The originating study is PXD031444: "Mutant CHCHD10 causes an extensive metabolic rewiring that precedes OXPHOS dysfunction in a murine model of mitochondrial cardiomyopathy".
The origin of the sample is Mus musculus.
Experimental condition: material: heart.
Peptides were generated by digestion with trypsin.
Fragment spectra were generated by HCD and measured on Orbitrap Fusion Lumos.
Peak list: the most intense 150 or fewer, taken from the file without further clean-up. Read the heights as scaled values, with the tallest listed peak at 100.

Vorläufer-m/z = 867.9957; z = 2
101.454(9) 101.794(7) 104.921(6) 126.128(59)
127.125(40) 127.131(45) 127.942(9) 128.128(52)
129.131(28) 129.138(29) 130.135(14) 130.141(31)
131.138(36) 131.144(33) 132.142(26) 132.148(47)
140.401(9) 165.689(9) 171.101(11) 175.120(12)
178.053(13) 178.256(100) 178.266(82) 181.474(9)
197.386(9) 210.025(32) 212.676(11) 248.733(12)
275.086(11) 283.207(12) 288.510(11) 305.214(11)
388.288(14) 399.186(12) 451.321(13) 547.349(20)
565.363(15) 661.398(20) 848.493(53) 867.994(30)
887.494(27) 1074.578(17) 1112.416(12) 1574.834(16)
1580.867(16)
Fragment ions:
451.321,y1
565.363,y2
848.493,y4
1074.578,y6
547.349,b2
661.398,b3
887.494,b5
867.994,precursor^2
305.214,cleaved tag
126.128,reporter ion
127.125,reporter ion
127.131,reporter ion
128.128,reporter ion
129.131,reporter ion
129.138,reporter ion
130.135,reporter ion
130.141,reporter ion
131.138,reporter ion
131.144,reporter ion
132.142,reporter ion
132.148,reporter ion
Peptide call: K[+304.2071]NNPEPWNK[+304.2071]
Match confidence: 0.80